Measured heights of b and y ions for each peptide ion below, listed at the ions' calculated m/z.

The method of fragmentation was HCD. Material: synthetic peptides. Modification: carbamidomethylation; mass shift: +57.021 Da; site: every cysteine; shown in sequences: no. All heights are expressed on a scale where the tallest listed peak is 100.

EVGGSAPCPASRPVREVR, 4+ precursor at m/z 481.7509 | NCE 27
565.962|100 = y16^3+
475.258|78 = y12^3+
498.937|27 = y13^3+
527.947|19 = y14^3+
546.955|12 = y15^3+
712.383|10 = y12^2+
583.841|6 = y10^2+
229.118|4 = b2
274.187|3 = y2
442.907|2 = y11^3+
663.857|2 = y11^2+
389.563|1 = y10^3+
598.985|1 = y17^3+

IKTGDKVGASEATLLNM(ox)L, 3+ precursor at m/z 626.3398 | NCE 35
279.137|100 = y2
242.186|99 = b2
629.836|93 = b13^2+
686.378|79 = b14^2+
132.102|43 = y1
579.312|38 = b12^2+
393.180|35 = y3
742.920|29 = b15^2+
643.377|23 = b6
1258.664|21 = b13
343.234|18 = b3
742.446|18 = b7
515.282|17 = b5
870.504|16 = b9
258.145|13 = b5^2+
799.941|13 = b16^2+
543.793|12 = b11^2+
791.433|12 = y7
957.536|11 = b10
1157.616|11 = b12
1086.579|10 = b11
1371.748|10 = b14
506.264|7 = y4
720.396|6 = y6
799.467|6 = b8
479.272|4 = b10^2+

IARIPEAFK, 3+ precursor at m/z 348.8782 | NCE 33
147.113|100 = y1
341.230|65 = b3
466.272|51 = y8^2+
294.181|48 = y2
365.218|27 = y3
454.314|17 = b4
494.261|14 = y4
591.314|14 = y5
680.409|10 = b6
185.128|6 = b2
704.398|6 = y6

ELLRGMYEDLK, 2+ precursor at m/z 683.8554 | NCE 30
1107.514|100 = b9
260.197|43 = y2
147.113|25 = y1
1220.598|15 = b10
992.487|10 = b8
375.224|6 = y3
619.334|5 = y10^2+
863.444|5 = b7
700.381|4 = b6
243.134|3 = b2
512.319|3 = b4
855.392|3 = y7
554.261|2 = b9^2+
667.330|1 = y5
1124.577|1 = y9

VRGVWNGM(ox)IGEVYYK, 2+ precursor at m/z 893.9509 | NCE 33
310.176|100 = y2
147.113|67 = y1
473.239|67 = y3
1215.594|42 = b11
1314.662|32 = b12
572.308|24 = y4
916.446|21 = b8
1477.726|18 = b13
758.372|13 = y6
1029.530|13 = b9
608.301|12 = b11^2+
769.410|12 = b7
543.779|10 = b10^2+
657.835|10 = b12^2+
712.389|9 = b6
1086.551|9 = b10
256.177|8 = b2
458.727|8 = b8^2+